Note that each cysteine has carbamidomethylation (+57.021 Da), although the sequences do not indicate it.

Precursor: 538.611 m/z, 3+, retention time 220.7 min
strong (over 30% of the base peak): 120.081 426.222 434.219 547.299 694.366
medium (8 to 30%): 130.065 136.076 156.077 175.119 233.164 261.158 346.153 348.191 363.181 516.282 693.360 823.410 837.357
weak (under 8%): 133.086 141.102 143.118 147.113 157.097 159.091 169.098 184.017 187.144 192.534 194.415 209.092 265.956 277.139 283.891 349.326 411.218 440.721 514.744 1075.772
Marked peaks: 175.119 = y1, 363.181 = y3, 434.219 = y4, 547.299 = y5, 694.366 = y6, 823.410 = y7, 261.158 = b2, 348.191 = b3, 516.282 = b5, 346.153 = y3-NH3, 233.164 = a2, 141.102 = internal PA-CO, 169.098 = internal PA, 120.081 = immonium F
Proposed peptide: FLSPAFQEFLAGMR
Match confidence: 99%
Modified residues: none
Elemental formula: C76H112N18O19S
Monoisotopic mass: 1612.8072 Da
Share of listed intensity explained: 63%
Cleavages seen: 9 of 13
Source protein: Baculoviral IAP repeat-containing protein 1 (NAIP, Q13075)
Protein positions: 742-755
Species: Homo sapiens
Neutral mass: 1612.811 Da

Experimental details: Species of origin: Homo sapiens. Conditions of this sample: material: peripheral blood mononuclear cell nuclear extract; treatment: none (nuclear proteome); extract: nuclear extract, FASP digest; method: label-free, SAX fractionation; fraction: SAX pH 4. The protease used was trypsin. The fragmentation method was HCD.